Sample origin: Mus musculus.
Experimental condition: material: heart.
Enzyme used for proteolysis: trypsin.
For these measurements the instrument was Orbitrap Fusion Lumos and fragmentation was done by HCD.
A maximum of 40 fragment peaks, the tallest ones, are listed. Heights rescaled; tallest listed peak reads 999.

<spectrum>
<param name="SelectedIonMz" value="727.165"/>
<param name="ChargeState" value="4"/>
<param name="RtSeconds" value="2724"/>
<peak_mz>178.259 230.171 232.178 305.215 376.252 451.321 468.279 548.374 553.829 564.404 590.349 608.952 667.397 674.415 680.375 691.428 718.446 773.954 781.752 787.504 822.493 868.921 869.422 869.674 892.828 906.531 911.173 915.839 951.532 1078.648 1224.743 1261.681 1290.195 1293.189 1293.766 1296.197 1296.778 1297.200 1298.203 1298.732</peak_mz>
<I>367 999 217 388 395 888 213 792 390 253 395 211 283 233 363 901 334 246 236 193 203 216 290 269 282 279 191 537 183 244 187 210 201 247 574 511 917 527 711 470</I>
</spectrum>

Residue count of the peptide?
13 amino acid residues.

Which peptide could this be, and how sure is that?
[TMTpro]-YSQK[TMTpro]EDK[TMTpro]YEEEIK[TMTpro]
How sure: 99%
Lower-ranked matches: none

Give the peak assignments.
451.321: y1, 305.215: whole tag, 680.375: b6^2, 564.404: y2, 773.954: y7^2, 468.279: b1, 822.493: y4, 951.532: y5